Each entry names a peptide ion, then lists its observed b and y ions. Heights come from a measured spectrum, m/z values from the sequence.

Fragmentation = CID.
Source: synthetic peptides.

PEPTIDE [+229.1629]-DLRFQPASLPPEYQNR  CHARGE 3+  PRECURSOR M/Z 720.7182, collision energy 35
[307.695,6] b3(2+)
[345.197,21] b1
[381.229,3] b4(2+)
[403.693,9] y6(2+)
[417.220,3] y3
[445.258,10] b5(2+)
[452.220,40] y7(2+)
[458.281,2] b2
[493.785,6] b6(2+)
[508.762,1] y8(2+)
[529.303,20] b7(2+)
[552.278,3] y9(2+)
[572.819,67] b8(2+)
[580.284,39] y4
[614.382,12] b3
[629.361,74] b9(2+)
[636.323,2] y11(2+)
[677.888,15] b10(2+)
[700.352,35] y12(2+)
[709.326,12] y5
[726.414,2] b11(2+)
[761.451,2] b4
[790.935,49] b12(2+)
[806.379,35] y6
[851.937,1] y14(2+)
[872.467,28] b13(2+)
[889.509,6] b5
[903.432,94] y7
[908.479,100] y15(2+)
[936.496,10] b14(2+)
[993.518,17] b15(2+)
[1016.516,7] y8
[1057.599,1] b7
[1103.548,11] y9
[1144.631,7] b8
[1174.585,3] y10
[1257.715,23] b9
[1271.638,7] y11

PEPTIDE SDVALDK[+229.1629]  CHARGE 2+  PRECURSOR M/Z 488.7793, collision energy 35
[203.066,2] b2
[302.135,30] b3
[338.216,2] y4(2+)
[373.172,47] b4
[376.276,100] y1
[387.750,24] y5(2+)
[445.263,3] y6(2+)
[601.283,22] b6
[604.387,76] y3
[675.424,46] y4
[774.492,1] y5

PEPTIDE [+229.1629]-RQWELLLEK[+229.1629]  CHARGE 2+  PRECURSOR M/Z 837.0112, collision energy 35
[376.276,100] y1
[386.271,24] b1
[415.230,2] b4(2+)
[471.772,5] b5(2+)
[487.310,7] y6(2+)
[505.318,45] y2
[514.330,10] b2
[528.314,8] b6(2+)
[584.856,10] b7(2+)
[618.402,52] y3
[644.379,4] y8(2+)
[649.377,23] b8(2+)
[700.409,24] b3
[731.486,40] y4
[829.452,51] b4
[844.570,53] y5
[942.536,15] b5
[973.613,19] y6
[1055.620,28] b6
[1159.692,24] y7
[1168.704,37] b7
[1287.751,35] y8
[1297.747,83] b8

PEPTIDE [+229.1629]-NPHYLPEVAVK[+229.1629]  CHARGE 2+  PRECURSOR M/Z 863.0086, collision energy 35
[344.213,38] b1
[376.276,48] y1
[387.750,2] y5(2+)
[441.266,6] b2
[475.344,16] y2
[476.266,2] b6(2+)
[492.818,1] y7(2+)
[546.381,19] y3
[578.325,28] b3
[590.322,3] b8(2+)
[625.840,5] b9(2+)
[642.879,3] y9(2+)
[645.450,21] y4
[675.374,3] b10(2+)
[691.406,21] y10(2+)
[741.388,80] b4
[774.492,8] y5
[871.545,100] y6
[951.525,1] b6
[984.629,58] y7
[1080.568,16] b7
[1147.692,33] y8
[1179.636,9] b8
[1250.673,8] b9
[1284.751,8] y9
[1349.741,20] b10
[1381.804,65] y10

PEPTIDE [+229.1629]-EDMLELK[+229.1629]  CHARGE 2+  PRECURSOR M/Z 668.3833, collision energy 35
[359.213,19] b1
[376.276,29] y1
[474.240,97] b2
[489.360,53] y2
[605.280,28] b3
[618.402,27] y3
[718.364,27] b4
[731.486,26] y4
[847.407,62] b5
[862.527,100] y5
[960.491,27] b6
[977.554,30] y6

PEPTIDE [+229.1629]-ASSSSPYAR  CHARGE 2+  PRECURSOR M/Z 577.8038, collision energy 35
[175.119,14] y1
[246.156,3] y2
[297.156,1] y5(2+)
[301.207,21] b1
[384.188,2] y7(2+)
[388.239,15] b2
[409.219,9] y3
[427.704,4] y8(2+)
[475.271,21] b3
[506.272,27] y4
[562.303,100] b4
[593.304,11] y5
[649.335,78] b5
[680.336,13] y6
[746.388,2] b6
[767.368,19] y7
[854.400,49] y8
[909.452,45] b7
[980.489,48] b8

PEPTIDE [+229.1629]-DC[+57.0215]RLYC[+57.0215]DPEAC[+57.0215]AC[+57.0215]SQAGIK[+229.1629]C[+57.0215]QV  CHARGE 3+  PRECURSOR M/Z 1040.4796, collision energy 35
[331.168,1] b3(2+)
[345.197,7] b1
[549.257,2] b6(2+)
[606.771,100] b7(2+)
[661.329,2] b3
[719.818,6] b9(2+)
[755.337,3] b10(2+)
[763.433,11] y4
[835.352,6] b11(2+)
[870.871,4] b12(2+)
[876.517,3] y5
[905.926,7] y14(2+)
[933.539,16] y6
[937.476,3] b5
[950.886,6] b13(2+)
[954.452,9] y15(2+)
[994.402,3] b14(2+)
[1004.576,12] y7
[1011.966,1] y16(2+)
[1058.431,7] b15(2+)
[1093.950,11] b16(2+)
[1122.461,6] b17(2+)
[1132.635,3] y8
[1179.003,7] b18(2+)
[1212.534,21] b7
[1219.667,6] y9
[1357.632,3] b19(2+)
[1379.697,7] y10
[1388.121,16] y21(2+)
[1438.629,1] b9
[1450.734,3] y11
[1509.666,1] b10
[1610.765,2] y12
[1681.802,2] y13
[1907.897,21] y15

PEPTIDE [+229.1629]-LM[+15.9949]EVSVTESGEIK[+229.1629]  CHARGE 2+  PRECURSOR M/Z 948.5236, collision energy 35
[376.276,75] y1
[489.360,75] y2
[619.332,25] b3
[675.424,25] y4
[718.401,50] b4
[762.456,75] y5
[805.433,25] b5
[891.498,25] y6
[904.501,50] b6
[992.546,100] y7
[1091.615,25] y8
[1134.591,25] b8
[1178.647,100] y9
[1277.715,50] y10
[1407.688,50] b11
[1520.771,25] b12

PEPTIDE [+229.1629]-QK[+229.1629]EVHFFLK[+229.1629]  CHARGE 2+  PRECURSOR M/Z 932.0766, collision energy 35
[358.229,6] b1
[376.276,89] y1
[489.360,50] y2
[540.832,10] b5(2+)
[614.366,23] b6(2+)
[636.428,57] y3
[687.900,31] b7(2+)
[715.487,24] b2
[744.442,33] b8(2+)
[753.466,49] y8(2+)
[783.497,57] y4
[844.529,100] b3
[920.556,33] y5
[943.598,39] b4
[1019.624,36] y6
[1080.657,57] b5
[1148.667,20] y7
[1227.725,50] b6
[1374.793,41] b7
[1487.877,68] b8
[1505.924,29] y8

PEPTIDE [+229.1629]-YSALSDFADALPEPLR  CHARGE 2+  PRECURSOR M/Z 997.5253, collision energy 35
[385.256,12] y3
[393.234,8] b1
[480.266,11] b2
[551.303,16] b3
[611.351,16] y5
[622.320,1] y11(2+)
[664.387,17] b4
[665.836,1] y12(2+)
[724.435,6] y6
[751.419,7] b5
[795.472,100] y7
[866.446,58] b6
[910.499,7] y8
[981.536,5] y9
[1013.514,10] b7
[1084.551,8] b8
[1128.605,56] y10
[1199.578,72] b9
[1243.632,11] y11
[1270.615,19] b10
[1330.664,24] y12
[1383.699,25] b11
[1443.748,12] y13
[1514.785,8] y14
[1601.817,17] y15
[1609.795,8] b13
[1819.932,2] b15

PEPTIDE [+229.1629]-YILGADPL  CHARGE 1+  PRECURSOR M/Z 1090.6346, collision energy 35
[393.234,3] b1
[506.318,6] b2
[619.402,7] b3
[676.423,8] b4
[747.460,9] b5
[862.487,100] b6
[959.540,1] b7

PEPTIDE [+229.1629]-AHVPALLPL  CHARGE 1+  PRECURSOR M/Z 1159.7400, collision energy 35
[438.266,14] b2
[537.335,48] b3
[623.413,2] y6
[705.424,7] b5
[722.481,1] y7
[818.509,31] b6
[859.540,3] y8
[931.593,100] b7
[1028.645,3] b8